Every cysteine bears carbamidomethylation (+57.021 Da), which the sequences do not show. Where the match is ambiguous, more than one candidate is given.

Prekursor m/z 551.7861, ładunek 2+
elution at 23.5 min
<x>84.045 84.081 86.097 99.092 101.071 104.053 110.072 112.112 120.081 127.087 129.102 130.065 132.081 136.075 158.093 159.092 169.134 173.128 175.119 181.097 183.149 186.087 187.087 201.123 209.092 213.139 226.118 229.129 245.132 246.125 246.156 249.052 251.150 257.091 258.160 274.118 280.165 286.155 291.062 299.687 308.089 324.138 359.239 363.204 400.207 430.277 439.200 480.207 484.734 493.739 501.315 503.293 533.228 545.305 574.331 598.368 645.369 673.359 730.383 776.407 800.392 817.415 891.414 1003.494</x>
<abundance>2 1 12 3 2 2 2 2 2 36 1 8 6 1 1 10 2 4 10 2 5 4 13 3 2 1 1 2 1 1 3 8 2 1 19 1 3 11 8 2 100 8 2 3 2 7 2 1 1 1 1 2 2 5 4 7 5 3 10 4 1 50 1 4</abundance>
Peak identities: 175.119 [y(1) +R]; 246.156 [y(2) +A]; 359.239 [y(3) +L]; 430.277 [y(4) +A]; 545.305 [y(5) +D]; 673.359 [y(6) +Q]; 730.383 [y(7) +G]; 817.415 [y(8) +S]; 1003.494 [y(9) +W]; 286.155 [b(2) +VW]; 158.093 [y(1)-NH3]; 229.129 [y(2)-NH3]; 800.392 [y(8)-NH3]; 400.207 [y(8)-H2O++]; 493.739 [y(9)-NH3++]; 258.160 [a(2)]; 84.045 [imm(Q-NH3)]; 86.097 [imm(L/I)]; 101.071 [imm(Q)]; 159.092 [imm(W)]
Ranking:
1. VWSGQDALAR, probability 99%
Calculated monoisotopic mass: 1101.5567 Da; Error: +0.9 ppm; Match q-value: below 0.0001; Source protein: Signal peptide peptidase SppA, 36K type (sppA, Q1D9H3); Location: 727-736; Measured neutral mass: 1101.558 Da

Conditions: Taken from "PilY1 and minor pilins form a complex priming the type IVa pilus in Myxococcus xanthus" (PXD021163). The specimen is from Myxococcus xanthus DK 1622. Experimental condition: strain: DK1622 derivative. Proteins were subjected to digestion with trypsin. For these measurements the instrument was Q Exactive.